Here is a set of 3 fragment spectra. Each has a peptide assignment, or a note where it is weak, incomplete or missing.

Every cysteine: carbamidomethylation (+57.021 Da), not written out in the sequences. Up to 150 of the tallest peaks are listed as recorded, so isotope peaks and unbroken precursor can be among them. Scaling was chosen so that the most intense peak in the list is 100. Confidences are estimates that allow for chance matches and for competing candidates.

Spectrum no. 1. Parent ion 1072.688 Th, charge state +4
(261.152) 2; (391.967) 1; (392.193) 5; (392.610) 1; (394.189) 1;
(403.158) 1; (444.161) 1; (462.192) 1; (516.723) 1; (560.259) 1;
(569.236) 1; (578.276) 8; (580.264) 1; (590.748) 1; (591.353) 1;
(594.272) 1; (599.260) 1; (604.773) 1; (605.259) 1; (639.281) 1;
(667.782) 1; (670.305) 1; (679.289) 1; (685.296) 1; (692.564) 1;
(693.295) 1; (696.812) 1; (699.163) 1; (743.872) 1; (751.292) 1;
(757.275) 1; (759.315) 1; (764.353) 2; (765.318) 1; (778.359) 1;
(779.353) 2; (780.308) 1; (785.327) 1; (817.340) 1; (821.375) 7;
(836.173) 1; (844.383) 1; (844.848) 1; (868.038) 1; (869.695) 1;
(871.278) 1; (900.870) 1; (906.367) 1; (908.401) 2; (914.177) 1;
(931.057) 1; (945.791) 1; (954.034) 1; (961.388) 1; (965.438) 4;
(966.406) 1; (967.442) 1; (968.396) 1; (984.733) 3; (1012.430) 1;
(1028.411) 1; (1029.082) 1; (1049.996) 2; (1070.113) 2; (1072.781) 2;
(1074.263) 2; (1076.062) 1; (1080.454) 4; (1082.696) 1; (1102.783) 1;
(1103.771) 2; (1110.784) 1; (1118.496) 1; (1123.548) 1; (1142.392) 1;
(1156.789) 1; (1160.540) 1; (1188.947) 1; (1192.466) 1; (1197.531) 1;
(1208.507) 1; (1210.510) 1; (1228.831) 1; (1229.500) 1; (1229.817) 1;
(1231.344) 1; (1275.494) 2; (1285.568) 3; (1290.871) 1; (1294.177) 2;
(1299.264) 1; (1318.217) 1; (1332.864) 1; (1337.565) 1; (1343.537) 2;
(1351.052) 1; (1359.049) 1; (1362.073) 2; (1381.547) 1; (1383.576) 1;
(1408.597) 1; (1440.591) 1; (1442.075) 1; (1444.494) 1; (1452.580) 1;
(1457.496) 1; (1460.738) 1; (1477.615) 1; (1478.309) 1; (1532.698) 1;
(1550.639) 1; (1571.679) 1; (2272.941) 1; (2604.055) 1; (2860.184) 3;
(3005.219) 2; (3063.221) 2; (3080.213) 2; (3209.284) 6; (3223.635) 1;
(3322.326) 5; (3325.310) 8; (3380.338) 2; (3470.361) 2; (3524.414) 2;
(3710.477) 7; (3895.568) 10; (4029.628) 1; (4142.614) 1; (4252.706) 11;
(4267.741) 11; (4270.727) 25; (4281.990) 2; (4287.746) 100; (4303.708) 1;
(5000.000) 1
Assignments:
261.152 y2
392.193 y3
578.276 y4
764.353 y5
821.375 y6
908.401 y7
965.438 y8
1080.454 y9
1208.507 y10
604.773 y10²⁺
1337.565 y11
1408.597 y12
1359.049 y23²⁺
906.367 y23³⁺
968.396 y24³⁺
1197.531 b10
599.260 b10²⁺
693.295 b12²⁺
1571.679 b13
900.870 b15²⁺
2272.941 b19
1210.510 b20²⁺
1440.591 b24²⁺
3080.213 b26
1070.113 b27³⁺
3380.338 b29
3524.414 b31
3710.477 b32
1550.639 y13-H2O
516.723 b9-H2O²⁺
590.748 b10-NH3²⁺
3063.221 b26-NH3
4287.746 parent
Leading candidate: FFTSHNGMQFSTWDNDNDKFEGNCAEQDGSGWWMNK, probable, 90%

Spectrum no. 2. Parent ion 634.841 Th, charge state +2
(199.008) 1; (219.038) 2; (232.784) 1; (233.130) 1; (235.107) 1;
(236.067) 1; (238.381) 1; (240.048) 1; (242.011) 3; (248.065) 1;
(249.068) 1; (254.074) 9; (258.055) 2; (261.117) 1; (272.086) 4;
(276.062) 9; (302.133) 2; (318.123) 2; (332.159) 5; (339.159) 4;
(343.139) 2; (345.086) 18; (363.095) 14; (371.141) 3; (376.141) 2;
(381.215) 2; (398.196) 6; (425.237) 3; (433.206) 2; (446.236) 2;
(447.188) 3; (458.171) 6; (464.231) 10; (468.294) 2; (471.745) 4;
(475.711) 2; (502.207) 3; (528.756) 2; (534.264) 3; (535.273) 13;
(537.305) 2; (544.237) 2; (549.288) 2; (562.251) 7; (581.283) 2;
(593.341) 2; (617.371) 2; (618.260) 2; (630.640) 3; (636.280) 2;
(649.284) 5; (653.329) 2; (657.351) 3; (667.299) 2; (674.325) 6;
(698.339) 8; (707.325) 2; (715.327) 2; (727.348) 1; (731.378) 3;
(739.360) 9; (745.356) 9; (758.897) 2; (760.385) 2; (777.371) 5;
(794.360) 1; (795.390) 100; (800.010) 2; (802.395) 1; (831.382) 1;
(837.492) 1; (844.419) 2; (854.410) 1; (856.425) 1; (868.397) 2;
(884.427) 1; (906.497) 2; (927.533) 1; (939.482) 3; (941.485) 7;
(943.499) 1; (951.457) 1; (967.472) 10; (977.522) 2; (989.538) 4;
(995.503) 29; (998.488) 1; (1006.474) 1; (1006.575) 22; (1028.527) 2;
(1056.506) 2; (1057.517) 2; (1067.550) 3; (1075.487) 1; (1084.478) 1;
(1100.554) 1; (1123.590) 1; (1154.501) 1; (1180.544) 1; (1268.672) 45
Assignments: -
Leading candidate: no confident match

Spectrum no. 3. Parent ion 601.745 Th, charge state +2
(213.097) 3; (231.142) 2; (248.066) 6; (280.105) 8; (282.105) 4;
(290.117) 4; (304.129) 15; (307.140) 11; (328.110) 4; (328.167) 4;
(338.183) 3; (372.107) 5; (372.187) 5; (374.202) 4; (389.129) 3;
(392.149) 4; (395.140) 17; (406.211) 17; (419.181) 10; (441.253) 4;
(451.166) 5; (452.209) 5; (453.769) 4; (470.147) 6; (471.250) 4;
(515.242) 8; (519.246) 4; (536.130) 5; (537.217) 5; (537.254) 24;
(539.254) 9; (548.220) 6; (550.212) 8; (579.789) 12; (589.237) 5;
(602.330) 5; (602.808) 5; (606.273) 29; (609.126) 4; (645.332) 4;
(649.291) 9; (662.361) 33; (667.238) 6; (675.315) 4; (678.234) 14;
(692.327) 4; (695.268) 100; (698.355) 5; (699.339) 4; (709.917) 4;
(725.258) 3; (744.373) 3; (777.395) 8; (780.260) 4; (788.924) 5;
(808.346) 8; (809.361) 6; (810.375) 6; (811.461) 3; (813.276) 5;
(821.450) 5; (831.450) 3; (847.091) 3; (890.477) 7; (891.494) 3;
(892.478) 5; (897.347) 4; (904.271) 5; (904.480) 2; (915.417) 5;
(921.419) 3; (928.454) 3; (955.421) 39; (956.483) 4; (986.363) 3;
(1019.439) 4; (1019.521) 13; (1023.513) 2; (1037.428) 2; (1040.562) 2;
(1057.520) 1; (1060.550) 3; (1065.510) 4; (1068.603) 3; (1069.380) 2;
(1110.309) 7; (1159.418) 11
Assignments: -
Leading candidate: none found

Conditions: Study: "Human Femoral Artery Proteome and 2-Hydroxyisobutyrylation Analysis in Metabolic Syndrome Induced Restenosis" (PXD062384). Species: Homo sapiens. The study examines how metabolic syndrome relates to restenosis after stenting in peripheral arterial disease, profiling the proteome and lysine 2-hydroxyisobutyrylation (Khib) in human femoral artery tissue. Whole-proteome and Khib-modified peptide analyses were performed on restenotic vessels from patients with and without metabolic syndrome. The proteins had been digested by trypsin. Run on timsTOF Pro. These are deconvoluted peaks, so an ion of higher charge, the precursor included, can appear at its 1+ m/z.